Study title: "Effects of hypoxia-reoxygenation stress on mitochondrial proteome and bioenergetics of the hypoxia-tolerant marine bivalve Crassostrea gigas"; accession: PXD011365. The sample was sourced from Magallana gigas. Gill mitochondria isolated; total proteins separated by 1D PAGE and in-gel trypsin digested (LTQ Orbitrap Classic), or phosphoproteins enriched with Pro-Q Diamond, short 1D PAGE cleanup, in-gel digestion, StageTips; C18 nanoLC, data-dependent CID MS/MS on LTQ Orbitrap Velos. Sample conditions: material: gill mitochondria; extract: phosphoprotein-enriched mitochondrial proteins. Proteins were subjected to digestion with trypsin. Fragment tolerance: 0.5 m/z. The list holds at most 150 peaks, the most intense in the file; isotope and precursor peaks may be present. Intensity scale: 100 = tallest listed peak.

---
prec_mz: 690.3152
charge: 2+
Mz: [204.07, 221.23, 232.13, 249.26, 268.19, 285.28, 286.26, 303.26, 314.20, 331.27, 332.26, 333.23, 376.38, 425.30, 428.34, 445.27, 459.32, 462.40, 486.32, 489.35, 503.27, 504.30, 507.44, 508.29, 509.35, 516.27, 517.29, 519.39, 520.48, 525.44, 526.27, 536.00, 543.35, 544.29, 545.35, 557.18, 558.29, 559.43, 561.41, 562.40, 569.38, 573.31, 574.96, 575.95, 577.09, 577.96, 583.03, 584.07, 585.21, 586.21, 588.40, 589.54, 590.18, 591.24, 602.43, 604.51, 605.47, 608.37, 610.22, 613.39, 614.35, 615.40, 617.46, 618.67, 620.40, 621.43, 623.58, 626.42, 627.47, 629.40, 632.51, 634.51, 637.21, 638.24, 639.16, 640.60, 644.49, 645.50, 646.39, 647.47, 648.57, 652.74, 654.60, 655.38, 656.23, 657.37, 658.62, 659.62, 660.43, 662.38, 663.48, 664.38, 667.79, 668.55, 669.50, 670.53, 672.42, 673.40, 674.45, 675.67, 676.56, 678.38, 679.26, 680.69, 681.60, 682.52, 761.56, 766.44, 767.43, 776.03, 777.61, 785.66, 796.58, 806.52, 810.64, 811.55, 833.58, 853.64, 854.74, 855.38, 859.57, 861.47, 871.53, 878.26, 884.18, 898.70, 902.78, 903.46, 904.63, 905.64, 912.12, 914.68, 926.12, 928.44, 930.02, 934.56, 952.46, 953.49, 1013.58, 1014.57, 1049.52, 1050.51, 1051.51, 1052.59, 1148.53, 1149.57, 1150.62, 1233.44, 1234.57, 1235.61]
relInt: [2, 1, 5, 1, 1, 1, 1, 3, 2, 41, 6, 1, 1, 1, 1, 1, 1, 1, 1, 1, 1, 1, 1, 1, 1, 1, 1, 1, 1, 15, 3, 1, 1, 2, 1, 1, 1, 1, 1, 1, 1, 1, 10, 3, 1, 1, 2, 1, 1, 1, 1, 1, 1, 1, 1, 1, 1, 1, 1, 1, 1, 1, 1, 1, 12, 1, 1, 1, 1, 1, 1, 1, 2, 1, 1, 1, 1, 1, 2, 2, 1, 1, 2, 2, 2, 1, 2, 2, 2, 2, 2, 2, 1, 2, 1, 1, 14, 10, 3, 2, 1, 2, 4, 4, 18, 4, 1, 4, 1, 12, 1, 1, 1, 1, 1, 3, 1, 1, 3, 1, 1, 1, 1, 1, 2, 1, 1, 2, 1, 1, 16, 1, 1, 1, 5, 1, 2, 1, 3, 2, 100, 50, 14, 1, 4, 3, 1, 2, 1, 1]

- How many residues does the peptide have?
  11 residues.

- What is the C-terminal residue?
  Lysine, i.e. K.

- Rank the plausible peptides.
  C[+57.0215]AVPWSC[+57.0215]C[+57.0215]VLK - 98%

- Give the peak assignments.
  b2 (232.13), a3 (303.26), b3 (331.27), y8++ (525.44), y9++ (574.96), y5 (679.26), parent-H2O++ (681.60), y6 (766.44), y6 M+1 (767.43), y8 (1049.52), y8 M+1 (1050.51), y9 (1148.53), y9 M+1 (1149.57), b10 (1233.44), b10 M+1 (1234.57)

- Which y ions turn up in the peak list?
  y5, y6, y8 and y9.

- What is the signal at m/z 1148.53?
  At m/z 1148.53: y9, corresponding to the last 9 residues (VPWSCCVLK), charge 1+.